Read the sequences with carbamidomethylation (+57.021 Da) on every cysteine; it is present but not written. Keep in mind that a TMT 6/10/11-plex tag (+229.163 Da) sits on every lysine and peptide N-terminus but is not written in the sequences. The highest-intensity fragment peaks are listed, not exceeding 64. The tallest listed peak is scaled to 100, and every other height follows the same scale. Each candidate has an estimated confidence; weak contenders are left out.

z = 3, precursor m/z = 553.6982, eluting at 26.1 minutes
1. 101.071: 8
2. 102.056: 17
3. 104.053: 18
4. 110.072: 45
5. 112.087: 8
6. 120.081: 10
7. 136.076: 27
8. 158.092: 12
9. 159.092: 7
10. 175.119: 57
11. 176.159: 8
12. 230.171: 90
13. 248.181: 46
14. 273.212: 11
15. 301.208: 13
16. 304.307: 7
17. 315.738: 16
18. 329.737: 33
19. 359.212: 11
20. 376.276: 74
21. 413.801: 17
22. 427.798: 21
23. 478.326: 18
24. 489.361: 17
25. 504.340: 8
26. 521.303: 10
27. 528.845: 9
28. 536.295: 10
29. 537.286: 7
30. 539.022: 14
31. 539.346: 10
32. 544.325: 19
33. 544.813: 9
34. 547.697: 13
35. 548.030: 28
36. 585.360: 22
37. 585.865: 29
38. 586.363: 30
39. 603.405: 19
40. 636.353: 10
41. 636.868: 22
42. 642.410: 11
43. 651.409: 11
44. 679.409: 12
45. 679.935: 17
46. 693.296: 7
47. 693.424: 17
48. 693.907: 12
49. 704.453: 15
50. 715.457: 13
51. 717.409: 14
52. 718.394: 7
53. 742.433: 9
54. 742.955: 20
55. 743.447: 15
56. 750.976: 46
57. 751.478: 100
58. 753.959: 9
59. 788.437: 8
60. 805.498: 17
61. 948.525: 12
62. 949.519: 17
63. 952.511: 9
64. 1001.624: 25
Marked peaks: 376.276: y1, 489.361: y2, 603.405: y3, 704.453: y4, 805.498: y5, 1001.624: y7, 301.208: b1, 329.737: b2²⁺, 427.798: b4²⁺, 478.326: b5²⁺, 528.845: b6²⁺, 585.865: b7²⁺, 642.410: b8²⁺, 273.212: a1, 547.697: p-H2O³⁺, 230.171: tag ion, 586.363: b7²⁺+i
Proposed peptides:
1. AKPVTTNLK | 0.99
Modified residues: only the fixed ones; Monoisotopic mass: 1658.0699 Da; Error: +1.7 ppm; Intensity explained: 35%; Backbone bonds with an ion: 7 of 8; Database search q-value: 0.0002; Measured neutral mass: 1658.073 Da; Residues the ladder does not order: P3-V4

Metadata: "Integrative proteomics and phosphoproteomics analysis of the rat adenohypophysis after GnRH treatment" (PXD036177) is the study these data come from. Taxon: Rattus norvegicus. Experimental condition: material: adenohypophysis; multiplexed conditions: negative control and GnRH (gonadorelin) treated. The proteins had been digested by trypsin. Note that the data were acquired on Q Exactive HF with HCD fragmentation.